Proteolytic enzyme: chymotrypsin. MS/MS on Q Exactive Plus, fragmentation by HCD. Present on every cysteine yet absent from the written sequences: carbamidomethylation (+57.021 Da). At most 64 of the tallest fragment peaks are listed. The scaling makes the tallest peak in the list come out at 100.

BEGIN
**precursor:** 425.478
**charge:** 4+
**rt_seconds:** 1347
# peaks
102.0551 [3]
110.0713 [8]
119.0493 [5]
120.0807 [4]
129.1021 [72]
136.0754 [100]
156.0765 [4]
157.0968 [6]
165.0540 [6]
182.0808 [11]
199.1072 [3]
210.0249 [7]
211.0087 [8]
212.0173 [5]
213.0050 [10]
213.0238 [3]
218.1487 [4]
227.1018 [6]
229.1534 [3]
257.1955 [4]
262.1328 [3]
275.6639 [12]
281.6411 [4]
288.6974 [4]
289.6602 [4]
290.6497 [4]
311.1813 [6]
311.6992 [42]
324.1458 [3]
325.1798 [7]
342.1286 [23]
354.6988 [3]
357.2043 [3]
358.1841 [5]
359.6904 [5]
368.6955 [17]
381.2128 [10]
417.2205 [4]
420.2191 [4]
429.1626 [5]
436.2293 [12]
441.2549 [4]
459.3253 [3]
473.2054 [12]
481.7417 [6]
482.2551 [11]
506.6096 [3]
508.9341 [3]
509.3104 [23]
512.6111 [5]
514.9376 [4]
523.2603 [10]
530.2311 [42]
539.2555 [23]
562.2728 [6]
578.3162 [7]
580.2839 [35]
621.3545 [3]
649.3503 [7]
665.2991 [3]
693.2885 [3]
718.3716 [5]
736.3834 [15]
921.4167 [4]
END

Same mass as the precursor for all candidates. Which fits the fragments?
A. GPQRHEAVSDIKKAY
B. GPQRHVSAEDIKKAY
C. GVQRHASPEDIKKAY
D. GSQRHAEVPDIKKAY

Candidate C.

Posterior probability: 99%
Marked peaks: imm(E) = 102.0551, imm(H) = 110.0713, a2 = 129.1021, imm(Y) = 136.0754, b2 = 157.0968, y1 = 182.0808, int(PE-CO) = 199.1072, int(PE) = 227.1018, int(KK) = 257.1955, b5(2+) = 289.6602, y5(2+) = 311.6992, b6(2+) = 325.1798, int(PED) = 342.1286, b7-H2O(2+) = 359.6904, b7(2+) = 368.6955, y3 = 381.2128, b8(2+) = 417.2205, y11(3+) = 420.2191, int(SPED) = 429.1626, b4 = 441.2549, b9(2+) = 481.7417, y8(2+) = 482.2551, b14(3+) = 506.6096, y4 = 509.3104, y13(3+) = 514.9376, b10(2+) = 539.2555, b5 = 578.3162, a6 = 621.3545, b6 = 649.3503, b7-H2O = 718.3716, b7 = 736.3834
Likely also present: RGGSDGYGSGRGF (3+, m/z 424.86): b4 = 358.1841, y4 = 436.2293, b5 = 473.2054, y5 = 523.2603, b6 = 530.2311, y6 = 580.2839, b7 = 693.2885